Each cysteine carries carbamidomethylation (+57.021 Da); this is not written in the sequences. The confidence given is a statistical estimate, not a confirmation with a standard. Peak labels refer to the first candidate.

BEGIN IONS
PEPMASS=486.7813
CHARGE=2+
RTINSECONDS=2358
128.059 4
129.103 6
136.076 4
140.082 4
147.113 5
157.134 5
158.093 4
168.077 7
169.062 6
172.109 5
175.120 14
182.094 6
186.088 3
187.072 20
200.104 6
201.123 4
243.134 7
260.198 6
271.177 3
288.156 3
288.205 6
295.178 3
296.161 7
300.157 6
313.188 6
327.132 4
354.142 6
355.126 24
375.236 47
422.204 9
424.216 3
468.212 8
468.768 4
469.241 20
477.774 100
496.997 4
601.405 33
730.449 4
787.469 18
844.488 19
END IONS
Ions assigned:
175.12,y_1
288.21,y_2
375.24,y_3
601.41,y_5
730.45,y_6
787.47,y_7
844.49,y_8
186.09,b_2
271.18,y_2-17
168.08,b_2-18
169.06,b_2-17
354.14,b_4-18
355.13,b_4-17
468.21,b_5-17
158.09,a_2
477.77,precursor-18(2+)
187.07,int(GE)
201.12,int(LS)
243.13,int(EL)
300.16,int(GEL)
Top candidate: QGGELLSLR
Estimated confidence: 0.99
Alternatives: none
Molecular formula: C41H73N13O14; Precursor mass error: +8.3 ppm; Share of listed intensity explained: 75%; Backbone bonds with an ion: 7 of 8; Order not fixed by the main ion series: none

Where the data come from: Sample source (organism): Homo sapiens. Spectra were acquired by HCD fragmentation.